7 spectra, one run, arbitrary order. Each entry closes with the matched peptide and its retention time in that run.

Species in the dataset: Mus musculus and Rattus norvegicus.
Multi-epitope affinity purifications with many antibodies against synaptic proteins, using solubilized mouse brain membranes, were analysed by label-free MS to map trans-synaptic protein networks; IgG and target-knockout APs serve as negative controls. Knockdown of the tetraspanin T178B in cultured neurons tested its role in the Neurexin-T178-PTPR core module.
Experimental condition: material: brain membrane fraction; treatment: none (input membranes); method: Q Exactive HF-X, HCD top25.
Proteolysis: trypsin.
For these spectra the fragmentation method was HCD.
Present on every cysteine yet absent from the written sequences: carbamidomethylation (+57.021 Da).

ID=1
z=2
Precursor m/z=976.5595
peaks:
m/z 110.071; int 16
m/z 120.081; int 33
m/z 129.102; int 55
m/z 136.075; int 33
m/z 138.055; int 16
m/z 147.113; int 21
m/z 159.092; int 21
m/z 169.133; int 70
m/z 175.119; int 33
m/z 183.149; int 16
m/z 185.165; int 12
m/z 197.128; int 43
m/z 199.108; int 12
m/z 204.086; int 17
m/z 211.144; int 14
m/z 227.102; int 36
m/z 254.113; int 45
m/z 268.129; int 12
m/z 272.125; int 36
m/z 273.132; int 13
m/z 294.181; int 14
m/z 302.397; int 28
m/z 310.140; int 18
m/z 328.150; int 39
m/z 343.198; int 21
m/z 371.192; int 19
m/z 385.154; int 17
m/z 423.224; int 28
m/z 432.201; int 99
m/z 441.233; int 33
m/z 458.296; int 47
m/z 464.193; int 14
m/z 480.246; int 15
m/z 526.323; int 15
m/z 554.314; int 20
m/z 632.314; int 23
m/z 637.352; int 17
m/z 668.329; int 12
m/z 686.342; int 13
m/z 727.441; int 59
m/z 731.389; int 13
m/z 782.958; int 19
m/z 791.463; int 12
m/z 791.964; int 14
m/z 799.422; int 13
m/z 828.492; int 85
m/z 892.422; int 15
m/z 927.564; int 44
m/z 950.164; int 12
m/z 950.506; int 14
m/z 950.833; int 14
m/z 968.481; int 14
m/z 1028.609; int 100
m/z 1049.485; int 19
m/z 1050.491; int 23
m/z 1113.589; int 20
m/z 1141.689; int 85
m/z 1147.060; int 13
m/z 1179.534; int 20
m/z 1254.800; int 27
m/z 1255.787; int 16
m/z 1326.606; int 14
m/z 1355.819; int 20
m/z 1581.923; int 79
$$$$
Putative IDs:
1. SSPVPETILTVTPAATVLR	99%
Peak annotations: y1 175.119 | b3-H2O 254.113 | b3 272.125 | b3 isotope 273.132 | internal-PVP 294.181 | internal-PET-H2O 310.140 | internal-PET 328.150 | a4 343.198 | b4 371.192 | internal-PVPE 423.224 | internal-PETI 441.233 | internal-PETIL 554.314 | internal-PVPETI 637.352 | y7 727.441 | y15-NH3^2+ 782.958 | y15^2+ 791.463 | y15^2+ isotope 791.964 | y8 828.492 | y9 927.564 | y10 1028.609 | y11 1141.689 | y13 1355.819 | y15 1581.923
Recorded at 120.3 min

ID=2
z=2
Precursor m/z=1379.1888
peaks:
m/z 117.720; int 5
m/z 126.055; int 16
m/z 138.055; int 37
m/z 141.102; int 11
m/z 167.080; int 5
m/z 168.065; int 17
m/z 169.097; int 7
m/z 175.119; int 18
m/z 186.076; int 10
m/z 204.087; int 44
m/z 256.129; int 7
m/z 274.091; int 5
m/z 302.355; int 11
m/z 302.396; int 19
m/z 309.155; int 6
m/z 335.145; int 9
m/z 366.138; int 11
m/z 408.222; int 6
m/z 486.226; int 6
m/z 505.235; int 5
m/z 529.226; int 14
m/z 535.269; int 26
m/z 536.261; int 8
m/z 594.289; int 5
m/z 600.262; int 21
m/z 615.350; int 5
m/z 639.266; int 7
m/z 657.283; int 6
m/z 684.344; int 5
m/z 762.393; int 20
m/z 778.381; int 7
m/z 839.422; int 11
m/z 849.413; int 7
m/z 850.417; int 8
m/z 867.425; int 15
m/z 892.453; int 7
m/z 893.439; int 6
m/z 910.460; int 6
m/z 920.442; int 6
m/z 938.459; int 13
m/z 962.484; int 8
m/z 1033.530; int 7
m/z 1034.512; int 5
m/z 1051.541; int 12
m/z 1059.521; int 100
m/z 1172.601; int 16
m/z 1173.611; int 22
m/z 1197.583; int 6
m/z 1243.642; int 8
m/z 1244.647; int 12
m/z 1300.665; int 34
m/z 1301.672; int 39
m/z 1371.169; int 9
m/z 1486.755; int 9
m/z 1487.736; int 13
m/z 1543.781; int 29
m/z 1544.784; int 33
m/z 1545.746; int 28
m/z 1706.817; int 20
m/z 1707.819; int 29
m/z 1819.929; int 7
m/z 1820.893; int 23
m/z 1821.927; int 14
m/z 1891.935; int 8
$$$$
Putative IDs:
1. APSAGTDGPLALYGWGALPAENISLCR	99%
Peak annotations: a2 141.102 | b2 169.097 | y1 175.119 | b3 256.129 | b4-H2O 309.155 | y2 335.145 | internal-PSAGTD 529.226 | y4 535.269 | b7 600.262 | internal-PLALYG 615.350 | b8-H2O 639.266 | b8 657.283 | y6 762.393 | a10 839.422 | b10-H2O 849.413 | b10-H2O isotope 850.417 | b10 867.425 | y16^2+ 910.460 | b11-H2O 920.442 | b11 938.459 | y8 962.484 | b12-H2O 1033.530 | b12 1051.541 | y9 1059.521 | y10 1172.601 | y10 isotope 1173.611 | y11 1243.642 | y11 isotope 1244.647 | y12 1300.665 | y12 isotope 1301.672 | y13 1486.755 | y13 isotope 1487.736 | y14 1543.781 | y14 isotope 1544.784 | y15 1706.817 | y15 isotope 1707.819 | y16 1819.929
Recorded at 132.7 min

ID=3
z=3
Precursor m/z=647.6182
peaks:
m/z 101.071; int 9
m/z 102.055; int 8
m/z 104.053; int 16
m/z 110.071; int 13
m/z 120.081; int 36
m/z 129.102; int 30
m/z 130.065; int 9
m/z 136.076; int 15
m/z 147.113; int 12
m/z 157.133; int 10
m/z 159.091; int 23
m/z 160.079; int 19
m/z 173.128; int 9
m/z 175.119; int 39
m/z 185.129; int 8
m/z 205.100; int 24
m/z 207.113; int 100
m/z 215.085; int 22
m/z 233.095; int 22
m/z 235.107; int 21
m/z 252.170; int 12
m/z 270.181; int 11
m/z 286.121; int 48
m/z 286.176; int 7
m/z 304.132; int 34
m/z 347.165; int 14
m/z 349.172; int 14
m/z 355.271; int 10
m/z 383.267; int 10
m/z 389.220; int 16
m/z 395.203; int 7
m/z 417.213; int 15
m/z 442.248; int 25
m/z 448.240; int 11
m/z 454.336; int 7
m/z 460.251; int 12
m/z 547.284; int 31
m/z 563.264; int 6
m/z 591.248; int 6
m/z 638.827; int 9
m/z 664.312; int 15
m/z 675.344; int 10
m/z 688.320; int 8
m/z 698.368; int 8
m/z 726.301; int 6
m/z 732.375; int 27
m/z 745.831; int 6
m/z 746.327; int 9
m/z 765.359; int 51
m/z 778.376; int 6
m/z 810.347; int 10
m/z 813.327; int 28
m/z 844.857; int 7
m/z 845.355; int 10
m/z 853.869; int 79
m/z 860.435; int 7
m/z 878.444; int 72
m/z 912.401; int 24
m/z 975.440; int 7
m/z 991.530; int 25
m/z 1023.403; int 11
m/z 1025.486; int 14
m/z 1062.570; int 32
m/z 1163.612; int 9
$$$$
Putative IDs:
1. SFSEDREDGWGQSLGDR	99%
Peak annotations: imm. Q 101.071 | imm. E 102.055 | imm. F 120.081 | imm. W 159.091 | y1 175.119 | a2 207.113 | b2 235.107 | b3-H2O 304.132 | y3 347.165 | y4-H2O 442.248 | y4 460.251 | y5 547.284 | y6 675.344 | y12^2+ 688.320 | y7 732.375 | y13^2+ 745.831 | y13^2+ isotope 746.327 | y14^2+ 810.347 | y15-H2O^2+ 844.857 | y15-NH3^2+ 845.355 | y15^2+ 853.869 | b9 1023.403
Probable second peptide in the scan: MTAILTTDVSDK, charge 2, m/z 647.83; its peaks: y1 147.113 | b2 233.095 | y3 349.172 | b4 417.213 | y4 448.240 | y5 563.264 | y6 664.312 | y7 765.359 | y8 878.444 | y9 991.530 | y10 1062.570 | y11 1163.612
Recorded at 70.6 min

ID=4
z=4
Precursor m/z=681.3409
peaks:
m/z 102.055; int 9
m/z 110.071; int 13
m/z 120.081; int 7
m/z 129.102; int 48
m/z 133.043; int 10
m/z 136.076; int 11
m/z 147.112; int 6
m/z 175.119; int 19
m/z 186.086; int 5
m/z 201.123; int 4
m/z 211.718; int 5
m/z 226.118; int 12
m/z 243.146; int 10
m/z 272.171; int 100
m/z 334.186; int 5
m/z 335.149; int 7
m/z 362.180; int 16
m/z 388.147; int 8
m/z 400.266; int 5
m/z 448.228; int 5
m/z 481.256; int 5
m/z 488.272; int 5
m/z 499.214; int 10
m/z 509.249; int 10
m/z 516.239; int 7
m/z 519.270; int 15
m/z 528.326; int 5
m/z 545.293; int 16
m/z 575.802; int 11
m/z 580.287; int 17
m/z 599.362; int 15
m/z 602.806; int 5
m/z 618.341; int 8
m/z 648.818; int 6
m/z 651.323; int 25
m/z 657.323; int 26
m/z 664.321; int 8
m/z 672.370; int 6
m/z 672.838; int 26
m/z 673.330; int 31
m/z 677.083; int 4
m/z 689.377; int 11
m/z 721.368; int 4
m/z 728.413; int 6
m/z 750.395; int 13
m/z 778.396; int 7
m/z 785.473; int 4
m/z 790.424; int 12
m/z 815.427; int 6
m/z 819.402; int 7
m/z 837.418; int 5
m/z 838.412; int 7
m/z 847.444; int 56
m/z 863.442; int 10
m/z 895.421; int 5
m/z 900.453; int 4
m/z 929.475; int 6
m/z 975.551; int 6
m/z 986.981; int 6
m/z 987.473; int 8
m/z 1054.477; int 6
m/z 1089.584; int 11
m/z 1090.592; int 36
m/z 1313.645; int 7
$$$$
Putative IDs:
1. [Gln->pyro-Glu]-QIHFAAVSCGLNKPGTENSEAQKPR	99%
Peak annotations: imm. E 102.055 | imm. H 110.071 | imm. F 120.081 | imm. C(cam) 133.043 | y1 175.119 | internal-NK 243.146 | y2 272.171 | a3 334.186 | b3 362.180 | y3 400.266 | y13^3+ 481.256 | internal-PGTEN 499.214 | b4 509.249 | y14^3+ 519.270 | y4 528.326 | b5 580.287 | y5 599.362 | y12-NH3^2+ 648.818 | b6 651.323 | y12^2+ 657.323 | p-NH3^4+ 677.083 | y13^2+ 721.368 | y6 728.413 | b7 750.395 | y14^2+ 778.396 | y7 815.427 | b8-H2O 819.402 | b8 837.418 | y16^2+ 863.442 | y8 929.475 | y18^2+ 986.981 | y18^2+ isotope 987.473 | b10 1054.477 | y12 1313.645
Recorded at 73.4 min

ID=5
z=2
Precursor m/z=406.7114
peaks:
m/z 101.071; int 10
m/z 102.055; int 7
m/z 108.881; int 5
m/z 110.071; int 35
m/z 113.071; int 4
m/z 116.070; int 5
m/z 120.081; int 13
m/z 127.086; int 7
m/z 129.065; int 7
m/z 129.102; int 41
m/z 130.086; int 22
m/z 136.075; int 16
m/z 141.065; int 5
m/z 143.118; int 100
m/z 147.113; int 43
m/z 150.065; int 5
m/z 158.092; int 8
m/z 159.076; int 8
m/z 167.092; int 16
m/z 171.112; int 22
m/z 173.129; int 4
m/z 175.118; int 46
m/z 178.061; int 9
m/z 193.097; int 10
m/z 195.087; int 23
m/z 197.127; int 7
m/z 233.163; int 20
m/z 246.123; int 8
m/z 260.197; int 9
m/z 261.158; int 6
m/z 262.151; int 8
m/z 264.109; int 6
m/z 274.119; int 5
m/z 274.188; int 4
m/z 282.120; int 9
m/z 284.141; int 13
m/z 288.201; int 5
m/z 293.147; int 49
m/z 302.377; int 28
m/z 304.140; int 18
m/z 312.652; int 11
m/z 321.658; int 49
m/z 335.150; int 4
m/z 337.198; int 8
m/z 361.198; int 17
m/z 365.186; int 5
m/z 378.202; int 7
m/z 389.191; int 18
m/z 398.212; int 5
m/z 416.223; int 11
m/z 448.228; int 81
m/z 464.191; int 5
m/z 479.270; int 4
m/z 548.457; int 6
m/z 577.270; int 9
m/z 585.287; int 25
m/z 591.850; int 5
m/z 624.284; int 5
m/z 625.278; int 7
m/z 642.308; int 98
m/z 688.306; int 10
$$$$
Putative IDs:
1. GLGHSWR	99%
Peak annotations: imm. H 110.071 | a2 143.118 | y1-NH3 158.092 | internal-GH-CO 167.092 | b2 171.112 | y1 175.118 | internal-GH 195.087 | internal-SW-CO 246.123 | internal-GHS-H2O 264.109 | internal-SW 274.119 | internal-GHS 282.120 | y4-H2O^2+ 284.141 | y4^2+ 293.147 | y5-H2O^2+ 312.652 | y5^2+ 321.658 | y2 361.198 | y6^2+ 378.202 | y3 448.228 | y4 585.287 | y5-NH3 625.278 | y5 642.308
Recorded at 31.6 min

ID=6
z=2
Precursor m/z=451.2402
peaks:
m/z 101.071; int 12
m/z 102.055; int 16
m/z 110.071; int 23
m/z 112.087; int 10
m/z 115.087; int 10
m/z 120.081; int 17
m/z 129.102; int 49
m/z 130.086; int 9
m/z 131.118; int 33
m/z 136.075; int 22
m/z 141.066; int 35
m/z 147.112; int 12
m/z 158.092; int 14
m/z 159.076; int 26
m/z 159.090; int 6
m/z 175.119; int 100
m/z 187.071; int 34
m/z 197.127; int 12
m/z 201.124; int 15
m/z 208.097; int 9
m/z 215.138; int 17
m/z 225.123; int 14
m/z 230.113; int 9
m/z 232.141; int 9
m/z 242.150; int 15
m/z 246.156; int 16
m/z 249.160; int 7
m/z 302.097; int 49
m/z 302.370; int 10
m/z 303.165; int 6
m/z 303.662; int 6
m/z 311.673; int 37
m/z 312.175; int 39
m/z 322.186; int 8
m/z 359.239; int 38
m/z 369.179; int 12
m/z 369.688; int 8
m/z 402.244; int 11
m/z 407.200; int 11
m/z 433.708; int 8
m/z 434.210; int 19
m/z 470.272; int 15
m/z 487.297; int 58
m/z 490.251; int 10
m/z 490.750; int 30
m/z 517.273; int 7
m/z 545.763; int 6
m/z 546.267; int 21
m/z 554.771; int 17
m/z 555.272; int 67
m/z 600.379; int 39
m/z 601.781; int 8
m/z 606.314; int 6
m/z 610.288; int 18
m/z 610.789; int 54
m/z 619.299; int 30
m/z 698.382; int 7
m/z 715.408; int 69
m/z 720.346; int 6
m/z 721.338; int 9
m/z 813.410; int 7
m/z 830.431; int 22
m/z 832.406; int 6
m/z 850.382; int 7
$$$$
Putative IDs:
1. ADDLQLAR	99%
Peak annotations: imm. Q 101.071 | imm. R-NH3 112.087 | y1-NH3 158.092 | a2 159.076 | y1 175.119 | b2 187.071 | y2 246.156 | b3 302.097 | y3 359.239 | y4-NH3 470.272 | y4 487.297 | y5 600.379 | y6-NH3 698.382 | y6 715.408 | y7-NH3 813.410 | y7 830.431
Recorded at 45.8 min

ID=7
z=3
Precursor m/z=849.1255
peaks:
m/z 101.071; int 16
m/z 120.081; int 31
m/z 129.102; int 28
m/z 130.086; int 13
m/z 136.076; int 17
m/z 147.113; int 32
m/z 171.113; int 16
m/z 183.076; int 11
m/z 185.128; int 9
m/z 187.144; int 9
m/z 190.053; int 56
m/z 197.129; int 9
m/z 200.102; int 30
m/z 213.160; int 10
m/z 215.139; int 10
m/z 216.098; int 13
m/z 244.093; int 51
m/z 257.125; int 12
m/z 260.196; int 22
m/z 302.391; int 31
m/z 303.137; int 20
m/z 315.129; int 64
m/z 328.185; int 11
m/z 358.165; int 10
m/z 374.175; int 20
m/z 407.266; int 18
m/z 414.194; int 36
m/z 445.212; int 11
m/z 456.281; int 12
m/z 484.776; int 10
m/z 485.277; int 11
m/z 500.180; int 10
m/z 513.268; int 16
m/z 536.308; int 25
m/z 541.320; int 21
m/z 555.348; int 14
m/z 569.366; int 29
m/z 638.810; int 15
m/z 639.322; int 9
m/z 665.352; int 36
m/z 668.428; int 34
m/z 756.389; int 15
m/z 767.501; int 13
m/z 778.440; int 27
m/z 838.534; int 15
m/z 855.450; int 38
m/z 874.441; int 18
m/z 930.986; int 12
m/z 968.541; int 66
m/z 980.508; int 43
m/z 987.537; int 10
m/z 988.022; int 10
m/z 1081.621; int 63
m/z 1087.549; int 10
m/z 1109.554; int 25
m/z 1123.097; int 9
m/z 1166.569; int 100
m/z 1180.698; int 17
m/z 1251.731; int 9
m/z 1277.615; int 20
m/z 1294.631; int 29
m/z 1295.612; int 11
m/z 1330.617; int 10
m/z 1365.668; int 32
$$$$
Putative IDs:
1. NEAVVKDVLLVAQGEMALEEFLK	99%
Peak annotations: imm. Q 101.071 | imm. F 120.081 | y1-H2O 129.102 | y1-NH3 130.086 | y1 147.113 | internal-AV 171.113 | internal-AL 185.128 | internal-AQ 200.102 | internal-VL 213.160 | a2 216.098 | b2 244.093 | internal-AQG 257.125 | y2 260.196 | b3 315.129 | internal-DVL 328.185 | y3 407.266 | b4 414.194 | internal-EMAL 445.212 | internal-KDVL 456.281 | b9^2+ 484.776 | a5 485.277 | b5 513.268 | y4 536.308 | b10^2+ 541.320 | y11-H2O^2+ 638.810 | y11-H2O^2+ isotope 639.322 | y5 665.352 | b7 756.389 | y6 778.440 | b8 855.450 | b9 968.541 | y8 980.508 | b10 1081.621 | y9 1109.554 | y10 1166.569 | b11 1180.698 | b12 1251.731 | y11-NH3 1277.615 | y11 1294.631 | y12 1365.668
Recorded at 146.8 min